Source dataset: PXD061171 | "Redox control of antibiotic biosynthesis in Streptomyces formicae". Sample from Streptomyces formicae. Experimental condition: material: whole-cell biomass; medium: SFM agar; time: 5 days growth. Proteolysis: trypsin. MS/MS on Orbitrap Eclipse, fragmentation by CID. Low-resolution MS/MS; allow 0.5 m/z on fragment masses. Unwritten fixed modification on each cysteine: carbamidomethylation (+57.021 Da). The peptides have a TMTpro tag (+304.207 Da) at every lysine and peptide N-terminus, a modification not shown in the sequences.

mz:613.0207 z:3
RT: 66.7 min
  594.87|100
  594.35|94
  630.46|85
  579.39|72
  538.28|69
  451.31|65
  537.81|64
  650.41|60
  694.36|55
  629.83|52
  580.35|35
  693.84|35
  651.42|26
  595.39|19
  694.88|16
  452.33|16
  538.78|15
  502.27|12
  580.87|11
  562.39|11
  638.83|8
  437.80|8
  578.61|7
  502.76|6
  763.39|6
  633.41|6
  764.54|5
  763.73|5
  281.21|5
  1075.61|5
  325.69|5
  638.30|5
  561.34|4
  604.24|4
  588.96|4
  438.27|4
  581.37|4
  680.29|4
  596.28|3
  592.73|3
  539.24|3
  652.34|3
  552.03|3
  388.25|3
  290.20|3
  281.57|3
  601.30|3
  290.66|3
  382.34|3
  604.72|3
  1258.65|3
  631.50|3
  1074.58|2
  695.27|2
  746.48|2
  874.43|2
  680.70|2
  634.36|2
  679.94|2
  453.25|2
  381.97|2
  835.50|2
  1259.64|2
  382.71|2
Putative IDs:
1. HLFGDEALAQK - near certain
Mods: only the fixed ones
Precursor mass error: +0.6 ppm
Backbone bonds with an ion: 6 of 10
From protein: Phosphoglycolate phosphatase protein (KY5_3000c, A0A291Q8Y1)
Protein positions: 69-79
Organism: Streptomyces formicae
Measured neutral mass: 1836.040 Da
Fragment annotation: {"290.20": "y2++", "325.69": "y3++", "382.34": "y4++", "437.80": "b5++", "451.31": "y1", "452.33": "y1 M+1", "502.27": "b6++", "537.81": "b7++", "561.34": "y2-H2O", "562.39": "y2-NH3", "579.39": "y2", "580.35": "y2 M+1", "594.35": "b8++", "629.83": "b9++", "650.41": "y3", "651.42": "y3 M+1", "694.36": "b10++", "746.48": "y4-NH3", "763.39": "y4", "874.43": "b5", "1074.58": "b7", "1258.65": "b9", "1259.64": "b9 M+1"}